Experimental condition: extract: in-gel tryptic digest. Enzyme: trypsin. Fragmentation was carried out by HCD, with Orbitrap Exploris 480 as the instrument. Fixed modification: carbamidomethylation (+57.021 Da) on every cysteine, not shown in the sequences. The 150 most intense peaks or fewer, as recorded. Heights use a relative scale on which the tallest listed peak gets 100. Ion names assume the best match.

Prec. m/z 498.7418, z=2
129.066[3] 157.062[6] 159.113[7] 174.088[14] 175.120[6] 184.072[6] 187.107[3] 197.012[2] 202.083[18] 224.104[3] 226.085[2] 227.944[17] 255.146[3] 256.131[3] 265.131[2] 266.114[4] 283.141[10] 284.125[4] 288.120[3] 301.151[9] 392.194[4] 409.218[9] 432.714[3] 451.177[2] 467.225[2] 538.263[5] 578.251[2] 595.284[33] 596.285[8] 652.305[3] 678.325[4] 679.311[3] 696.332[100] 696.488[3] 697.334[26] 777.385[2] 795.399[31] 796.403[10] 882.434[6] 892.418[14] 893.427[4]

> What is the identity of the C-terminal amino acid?
Arginine [R].

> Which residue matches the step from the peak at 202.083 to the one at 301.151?
The separation is 99.068, consistent with valine (V) at residue mass 99.068.

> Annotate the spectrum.
159.113 [internal-SV-CO] | 174.088 [a2] | 175.120 [y1] | 184.072 [b2-H2O] | 187.107 [internal-SV] | 202.083 [b2] | 283.141 [b3-H2O] | 284.125 [b3-NH3] | 288.120 [internal-TGE] | 301.151 [b3] | 392.194 [y3-NH3] | 409.218 [y3] | 432.714 [y8-H2O^2] | 538.263 [y4] | 578.251 [y5-NH3] | 595.284 [y5] | 596.285 [y5 M+1] | 678.325 [y6-H2O] | 679.311 [y6-NH3] | 696.332 [y6] | 697.334 [y6 M+1] | 777.385 [y7-H2O] | 795.399 [y7] | 796.403 [y7 M+1] | 882.434 [y8]

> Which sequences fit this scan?
NSVTGEYAR 0.99

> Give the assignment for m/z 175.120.
m/z 175.120 is due to y1, that is, the last residue (R), charge 1+.

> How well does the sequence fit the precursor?
The calculated m/z equals 498.7409; accordingly, the error equals +1.8 ppm.

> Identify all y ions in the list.
y1, y3, y4, y5, y6, y7 and y8.